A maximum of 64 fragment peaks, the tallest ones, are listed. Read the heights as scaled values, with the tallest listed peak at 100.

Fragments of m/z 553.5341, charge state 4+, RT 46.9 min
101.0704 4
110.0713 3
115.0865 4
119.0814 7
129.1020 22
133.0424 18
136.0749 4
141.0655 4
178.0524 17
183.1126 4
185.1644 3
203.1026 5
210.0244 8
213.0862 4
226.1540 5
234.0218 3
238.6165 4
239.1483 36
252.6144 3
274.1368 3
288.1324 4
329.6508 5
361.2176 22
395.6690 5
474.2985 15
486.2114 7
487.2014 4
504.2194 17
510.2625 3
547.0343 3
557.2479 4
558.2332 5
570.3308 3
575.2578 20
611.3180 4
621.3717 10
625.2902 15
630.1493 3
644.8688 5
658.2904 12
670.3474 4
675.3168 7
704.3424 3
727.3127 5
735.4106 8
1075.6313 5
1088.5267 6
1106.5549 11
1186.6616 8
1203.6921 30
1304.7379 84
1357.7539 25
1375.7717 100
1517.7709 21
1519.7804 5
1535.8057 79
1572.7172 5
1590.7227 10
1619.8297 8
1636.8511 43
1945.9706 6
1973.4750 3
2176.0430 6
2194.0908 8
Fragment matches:
mz,ion
101.0704,imm Q
133.0424,imm C(cam)
252.6144,b4²⁺
274.1368,internal-TAT
288.1324,b5²⁺
329.6508,b6-H2O²⁺
361.2176,y3
474.2985,y4
486.2114,b4-H2O
504.2194,b4
557.2479,b5-H2O
558.2332,b5-NH3
575.2578,b5
621.3717,y5
658.2904,b6-H2O
735.4106,y6
1075.6313,y9
1186.6616,y10-NH3
1203.6921,y10
1304.7379,y11
1357.7539,y12-H2O
1375.7717,y12
1535.8057,y13
1572.7172,b14-H2O
1619.8297,y14-NH3
1636.8511,y14
Best match: KC(+57.02)NTATC(+57.02)ATQRLANFLVRS 0.99
Calculated monoisotopic mass: 2210.1048 Da | Share of listed intensity explained: 67% | Bond coverage: 11 of 18 | Stretches of unproven order: K1-T4, R11-A13, V17-S19

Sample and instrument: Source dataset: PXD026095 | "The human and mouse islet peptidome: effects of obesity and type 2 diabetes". The study's record names Homo sapiens and Mus musculus. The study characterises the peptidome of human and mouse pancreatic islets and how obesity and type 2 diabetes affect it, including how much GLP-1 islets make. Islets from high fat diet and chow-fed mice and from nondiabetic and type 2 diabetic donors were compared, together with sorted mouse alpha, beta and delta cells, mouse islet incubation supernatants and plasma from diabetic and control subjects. Digestion: none; peptides measured without protease treatment. Tandem mass spectra were obtained on Q Exactive.